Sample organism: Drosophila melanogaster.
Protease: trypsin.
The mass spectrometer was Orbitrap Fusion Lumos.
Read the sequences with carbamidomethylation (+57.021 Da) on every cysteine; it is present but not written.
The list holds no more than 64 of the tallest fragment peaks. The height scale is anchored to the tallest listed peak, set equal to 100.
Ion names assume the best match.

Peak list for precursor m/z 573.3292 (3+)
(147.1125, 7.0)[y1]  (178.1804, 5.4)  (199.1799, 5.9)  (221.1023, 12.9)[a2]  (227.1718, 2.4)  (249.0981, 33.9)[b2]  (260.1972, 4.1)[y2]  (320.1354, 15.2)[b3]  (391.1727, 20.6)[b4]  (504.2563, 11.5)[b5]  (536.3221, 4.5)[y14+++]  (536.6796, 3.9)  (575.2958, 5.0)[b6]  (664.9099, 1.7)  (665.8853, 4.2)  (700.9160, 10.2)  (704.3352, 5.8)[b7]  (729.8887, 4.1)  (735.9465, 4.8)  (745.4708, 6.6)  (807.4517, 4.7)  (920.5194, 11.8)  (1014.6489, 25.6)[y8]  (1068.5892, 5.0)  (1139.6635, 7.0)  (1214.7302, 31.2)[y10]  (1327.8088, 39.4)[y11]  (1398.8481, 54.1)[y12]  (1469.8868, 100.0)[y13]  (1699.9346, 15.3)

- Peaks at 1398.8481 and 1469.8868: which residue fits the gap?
  They sit 71.0387 apart, and that matches alanine (A) (residue mass 71.0371).

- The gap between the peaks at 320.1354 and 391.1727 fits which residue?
  Spacing 71.0373 -> alanine (A), residue mass 71.0371.

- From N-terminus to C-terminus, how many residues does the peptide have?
  It contains 15 residues.

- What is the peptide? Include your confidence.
  [-17.0265]-QHAALAELRPFLQLK
Assignment confidence: 99%